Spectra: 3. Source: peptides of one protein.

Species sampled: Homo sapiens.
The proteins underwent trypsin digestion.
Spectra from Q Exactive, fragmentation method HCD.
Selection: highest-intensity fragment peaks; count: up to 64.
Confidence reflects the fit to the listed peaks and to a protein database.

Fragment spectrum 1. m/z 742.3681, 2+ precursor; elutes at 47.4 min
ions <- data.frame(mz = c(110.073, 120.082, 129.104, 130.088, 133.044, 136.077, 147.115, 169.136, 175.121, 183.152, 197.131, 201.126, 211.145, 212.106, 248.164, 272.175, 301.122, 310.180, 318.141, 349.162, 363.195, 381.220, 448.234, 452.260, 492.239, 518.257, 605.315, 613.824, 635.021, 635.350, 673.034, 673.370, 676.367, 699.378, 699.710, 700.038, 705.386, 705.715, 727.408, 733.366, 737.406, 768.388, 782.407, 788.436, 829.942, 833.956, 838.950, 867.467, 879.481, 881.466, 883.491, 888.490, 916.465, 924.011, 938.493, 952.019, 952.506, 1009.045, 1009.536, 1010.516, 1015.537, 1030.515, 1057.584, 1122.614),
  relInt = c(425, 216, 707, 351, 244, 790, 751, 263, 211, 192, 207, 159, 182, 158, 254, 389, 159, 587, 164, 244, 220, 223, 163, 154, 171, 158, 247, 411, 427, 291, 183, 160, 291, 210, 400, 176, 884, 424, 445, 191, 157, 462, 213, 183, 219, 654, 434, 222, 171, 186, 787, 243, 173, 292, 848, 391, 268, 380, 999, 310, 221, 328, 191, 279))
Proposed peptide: GSGC(+57.02)LAGIYLEDTK
Probability correct: 0.99
Ions assigned:
129.104	y1-18
130.088	y1-17
133.044	Imm-C(cam)
136.077	Imm-Y
147.115	y1
248.164	y2
363.195	y3
492.239	y4
605.315	y5
733.366	parent-18^2+
768.388	y6
881.466	y7
938.493	y8
1009.536	y9
1122.614	y10

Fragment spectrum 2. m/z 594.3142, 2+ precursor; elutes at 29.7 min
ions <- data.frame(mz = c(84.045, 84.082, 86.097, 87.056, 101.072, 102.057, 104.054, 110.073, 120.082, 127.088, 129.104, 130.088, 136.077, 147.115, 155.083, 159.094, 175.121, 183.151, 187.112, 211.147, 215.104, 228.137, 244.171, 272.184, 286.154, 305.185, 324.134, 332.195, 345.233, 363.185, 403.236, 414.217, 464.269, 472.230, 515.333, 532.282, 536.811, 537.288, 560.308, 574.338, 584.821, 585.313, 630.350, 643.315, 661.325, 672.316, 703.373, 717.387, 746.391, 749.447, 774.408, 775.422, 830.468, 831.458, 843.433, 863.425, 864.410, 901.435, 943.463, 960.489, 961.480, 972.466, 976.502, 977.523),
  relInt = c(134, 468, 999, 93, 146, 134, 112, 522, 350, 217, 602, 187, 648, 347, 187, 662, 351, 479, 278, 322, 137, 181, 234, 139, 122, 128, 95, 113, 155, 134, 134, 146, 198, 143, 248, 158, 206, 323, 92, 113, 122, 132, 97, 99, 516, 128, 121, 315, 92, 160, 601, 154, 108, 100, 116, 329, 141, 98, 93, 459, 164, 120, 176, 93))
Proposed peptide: AGVWLEEAGQK
Probability correct: 0.99
Ions assigned:
84.045	Imm-E-18
84.082	Imm-K-17
86.097	Imm-L/I
101.072	a2
102.057	Imm-E
129.104	y1-18
130.088	y1-17
147.115	y1
159.094	Imm-W
228.137	b3
332.195	y3
403.236	y4
414.217	b4
472.230	y8-17^2+
532.282	y5
585.313	parent-18^2+
643.315	y6-18
661.325	y6
774.408	y7
943.463	y8-17
960.489	y8

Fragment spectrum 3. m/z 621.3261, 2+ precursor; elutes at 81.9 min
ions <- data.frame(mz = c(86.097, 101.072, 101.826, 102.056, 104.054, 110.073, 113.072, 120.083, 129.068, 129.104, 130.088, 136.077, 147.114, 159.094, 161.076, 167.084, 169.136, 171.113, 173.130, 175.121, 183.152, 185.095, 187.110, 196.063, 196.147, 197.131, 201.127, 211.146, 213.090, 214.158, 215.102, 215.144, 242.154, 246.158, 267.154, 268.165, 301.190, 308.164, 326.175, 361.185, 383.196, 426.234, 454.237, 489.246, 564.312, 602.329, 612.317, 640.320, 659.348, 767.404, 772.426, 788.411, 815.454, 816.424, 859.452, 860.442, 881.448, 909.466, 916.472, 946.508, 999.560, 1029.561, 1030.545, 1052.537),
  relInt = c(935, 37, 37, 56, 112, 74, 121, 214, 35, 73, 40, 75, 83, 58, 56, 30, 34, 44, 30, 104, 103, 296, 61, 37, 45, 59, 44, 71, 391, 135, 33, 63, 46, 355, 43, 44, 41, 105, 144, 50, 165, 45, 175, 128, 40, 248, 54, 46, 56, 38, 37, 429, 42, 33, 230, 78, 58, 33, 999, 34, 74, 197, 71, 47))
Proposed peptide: DPLGAWLQDAR
Probability correct: 0.99
Ions assigned:
86.097	Imm-L/I
101.072	Imm-Q
129.068	GA internal
159.094	Imm-W
171.113	LG internal
175.121	y1
183.152	PL-28 internal
185.095	a2
211.146	PL internal
213.090	b2
214.158	LQ-28 internal
242.154	LQ internal
246.158	y2
308.164	b3-18
326.175	b3
361.185	y3
383.196	b4
454.237	b5
489.246	y4
602.329	y5
612.317	parent-18^2+
640.320	b6
788.411	y6
859.452	y7
881.448	b8
916.472	y8
1029.561	y9

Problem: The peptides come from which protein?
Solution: Plectin (PLEC, Q15149).